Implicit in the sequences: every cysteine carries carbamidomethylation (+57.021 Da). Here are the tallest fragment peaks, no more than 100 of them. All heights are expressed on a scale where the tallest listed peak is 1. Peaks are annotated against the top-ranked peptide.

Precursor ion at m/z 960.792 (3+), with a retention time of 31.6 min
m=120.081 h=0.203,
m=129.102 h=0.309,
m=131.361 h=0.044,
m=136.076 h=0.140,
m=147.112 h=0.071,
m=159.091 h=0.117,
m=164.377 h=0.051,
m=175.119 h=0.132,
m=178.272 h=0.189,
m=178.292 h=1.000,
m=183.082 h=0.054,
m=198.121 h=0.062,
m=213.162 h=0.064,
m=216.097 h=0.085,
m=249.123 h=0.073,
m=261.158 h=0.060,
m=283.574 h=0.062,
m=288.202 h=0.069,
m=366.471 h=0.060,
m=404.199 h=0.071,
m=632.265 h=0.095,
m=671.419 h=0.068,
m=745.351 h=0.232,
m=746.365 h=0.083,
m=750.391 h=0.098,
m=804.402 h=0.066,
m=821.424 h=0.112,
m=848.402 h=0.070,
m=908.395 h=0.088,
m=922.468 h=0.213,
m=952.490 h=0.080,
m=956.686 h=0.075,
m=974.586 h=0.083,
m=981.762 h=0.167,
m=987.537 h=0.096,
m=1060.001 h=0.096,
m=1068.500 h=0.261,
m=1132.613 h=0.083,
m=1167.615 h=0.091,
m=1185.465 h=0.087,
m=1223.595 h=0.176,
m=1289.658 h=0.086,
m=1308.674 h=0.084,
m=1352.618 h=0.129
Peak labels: 175.119 y1 +R, 750.391 y6, 821.424 y7 +A, 922.468 y8 +T, 1223.595 y10 +DW, 1352.618 y11 +E, 1068.500 y18^2, 632.265 b5, 745.351 b6 +I, 804.402 y7-17, 1060.001 y18-17^2, 120.081 imm F, 159.091 imm W
Rank 1: CKLDDIPPNSLFQEDWTAFQNSVR (0.90)
Theoretical neutral mass: 2879.3548 Da
Cleavages seen: 8 of 23
Residues the ladder does not order: C1-D5, P7-Q13, D15-W16, F19-V23

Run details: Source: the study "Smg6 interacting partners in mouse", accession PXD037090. The biological material was derived from Mus musculus. Conditions of this sample: material: chromatoid body from testis; genotype: Smg6 germ-cell conditional knockout (Ngn3-Cre); extract: DDX4 immunoprecipitation (chromatoid body isolation). Digestion enzyme: trypsin. Mass spectrometer: LTQ Orbitrap Elite. Fragmentation method: HCD.